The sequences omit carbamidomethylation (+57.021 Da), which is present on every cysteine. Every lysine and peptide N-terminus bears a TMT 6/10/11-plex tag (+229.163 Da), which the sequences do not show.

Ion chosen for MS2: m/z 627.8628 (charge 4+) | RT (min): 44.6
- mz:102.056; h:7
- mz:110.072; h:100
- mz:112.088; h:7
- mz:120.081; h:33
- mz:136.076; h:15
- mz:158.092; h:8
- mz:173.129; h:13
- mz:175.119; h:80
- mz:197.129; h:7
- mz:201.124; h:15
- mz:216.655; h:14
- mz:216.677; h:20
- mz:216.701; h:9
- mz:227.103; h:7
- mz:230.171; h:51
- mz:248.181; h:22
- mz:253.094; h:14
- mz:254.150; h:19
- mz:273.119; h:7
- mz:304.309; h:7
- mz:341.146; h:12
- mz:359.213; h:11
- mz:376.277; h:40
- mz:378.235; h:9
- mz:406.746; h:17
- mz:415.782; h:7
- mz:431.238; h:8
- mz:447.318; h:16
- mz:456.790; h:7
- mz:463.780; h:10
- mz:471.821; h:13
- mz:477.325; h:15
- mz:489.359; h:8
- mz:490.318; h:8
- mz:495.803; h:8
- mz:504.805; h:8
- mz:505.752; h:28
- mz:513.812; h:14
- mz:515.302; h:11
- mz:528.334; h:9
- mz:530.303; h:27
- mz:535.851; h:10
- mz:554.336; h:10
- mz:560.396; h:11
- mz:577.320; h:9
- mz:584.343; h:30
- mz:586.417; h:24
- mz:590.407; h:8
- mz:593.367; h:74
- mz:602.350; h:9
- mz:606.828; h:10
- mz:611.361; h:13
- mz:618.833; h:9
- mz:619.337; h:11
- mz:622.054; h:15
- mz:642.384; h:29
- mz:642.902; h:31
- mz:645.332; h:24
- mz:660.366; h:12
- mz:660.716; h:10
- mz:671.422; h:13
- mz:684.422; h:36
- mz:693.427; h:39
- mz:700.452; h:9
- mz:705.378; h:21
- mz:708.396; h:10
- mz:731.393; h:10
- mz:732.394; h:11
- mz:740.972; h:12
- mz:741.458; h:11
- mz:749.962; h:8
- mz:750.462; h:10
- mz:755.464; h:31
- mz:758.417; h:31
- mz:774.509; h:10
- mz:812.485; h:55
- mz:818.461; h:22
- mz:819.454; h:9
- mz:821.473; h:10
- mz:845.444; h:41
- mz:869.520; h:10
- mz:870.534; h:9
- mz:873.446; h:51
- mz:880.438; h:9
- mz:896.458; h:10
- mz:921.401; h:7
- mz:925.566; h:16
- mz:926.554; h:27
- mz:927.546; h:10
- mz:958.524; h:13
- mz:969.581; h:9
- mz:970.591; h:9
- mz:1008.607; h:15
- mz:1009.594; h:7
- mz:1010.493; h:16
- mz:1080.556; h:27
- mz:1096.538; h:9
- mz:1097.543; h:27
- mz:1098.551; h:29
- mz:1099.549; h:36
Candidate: KEIIQDVTLHDLDVANAR
Confidence in the match: confident
PTMs: only the fixed ones
Calculated mass: 2507.4113 Da
Error: +4.3 ppm
Cleavages seen: 12 of 17
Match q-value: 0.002
Protein match: RuvB-like 1 (Ruvbl1, P60123)
Location: 232-249
Organism: Rattus norvegicus
Neutral mass: 2507.422 Da
Stretches of unproven order: K1-I4, A15-A17
Annotated peaks: 102.056 [immonium E], 110.072 [immonium H], 112.088 [immonium R-NH3], 158.092 [y1-NH3+], 175.119 [y1+], 230.171 [intact tag], 431.238 [y4+], 471.821 [b4++], 505.752 [y9++], 530.303 [y5+], 535.851 [b5++], 584.343 [b11+++], 593.367 [b6++], 642.902 [b7++], 645.332 [y6+], 660.366 [b13+++], 684.422 [b8-H2O++], 693.427 [b8++], 740.972 [b9-H2O++], 741.458 [b9-NH3++], 749.962 [b9++], 750.462 [b9++ M+1], 758.417 [y7+], 873.446 [y8+], 1010.493 [y9+]

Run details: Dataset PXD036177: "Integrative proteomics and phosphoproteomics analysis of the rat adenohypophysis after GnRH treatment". Source organism: Rattus norvegicus. Recorded for this sample: material: adenohypophysis; multiplexed conditions: negative control and GnRH (gonadorelin) treated. Proteins were proteolysed with trypsin. Instrument: Q Exactive HF, HCD.